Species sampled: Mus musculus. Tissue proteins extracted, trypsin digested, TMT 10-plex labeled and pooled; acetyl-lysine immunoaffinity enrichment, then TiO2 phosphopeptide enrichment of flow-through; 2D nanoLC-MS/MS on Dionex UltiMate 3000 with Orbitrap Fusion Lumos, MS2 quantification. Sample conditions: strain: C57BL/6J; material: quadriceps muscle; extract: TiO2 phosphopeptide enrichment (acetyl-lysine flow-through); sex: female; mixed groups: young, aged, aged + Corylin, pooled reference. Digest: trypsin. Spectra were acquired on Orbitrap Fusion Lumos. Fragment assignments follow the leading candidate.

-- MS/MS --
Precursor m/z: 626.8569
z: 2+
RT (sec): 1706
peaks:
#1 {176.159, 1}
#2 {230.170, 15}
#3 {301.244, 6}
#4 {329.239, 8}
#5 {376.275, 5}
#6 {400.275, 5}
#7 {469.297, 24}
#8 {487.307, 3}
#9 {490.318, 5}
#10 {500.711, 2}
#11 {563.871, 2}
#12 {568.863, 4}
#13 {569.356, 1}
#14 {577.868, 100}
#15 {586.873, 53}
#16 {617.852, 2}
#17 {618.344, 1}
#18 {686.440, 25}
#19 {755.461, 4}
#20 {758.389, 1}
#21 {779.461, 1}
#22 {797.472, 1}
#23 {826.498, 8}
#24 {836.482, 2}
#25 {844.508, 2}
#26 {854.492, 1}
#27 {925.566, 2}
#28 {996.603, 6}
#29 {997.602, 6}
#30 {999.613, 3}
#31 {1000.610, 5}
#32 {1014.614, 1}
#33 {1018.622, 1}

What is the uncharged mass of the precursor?
Subtract 1.00728 from the m/z and multiply the result by 2: 1251.699 Da.

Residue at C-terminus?
It is lysine (K).

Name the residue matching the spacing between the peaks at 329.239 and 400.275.
The residue matching the gap of 71.036 is alanine (A), residue mass 71.037.

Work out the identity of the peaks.
376.275  y1+
490.318  y2+
686.440  y4+
329.239  b1+
400.275  b2+
755.461  y5-H3PO4+
826.498  y6-H3PO4+
469.297  b3-H3PO4+
779.461  b6-H3PO4+
301.244  a1+
577.868  prec-H3PO4++
617.852  prec-H2O++
618.344  prec-NH3++
230.170  whole tag

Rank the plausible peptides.
[TMT6plex]-VAS[Phospho]PVNK[TMT6plex] 99%

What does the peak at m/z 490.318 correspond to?
The ion observed at m/z 490.318 is y2+. It represents the last 2 residues (NK), charge 1+.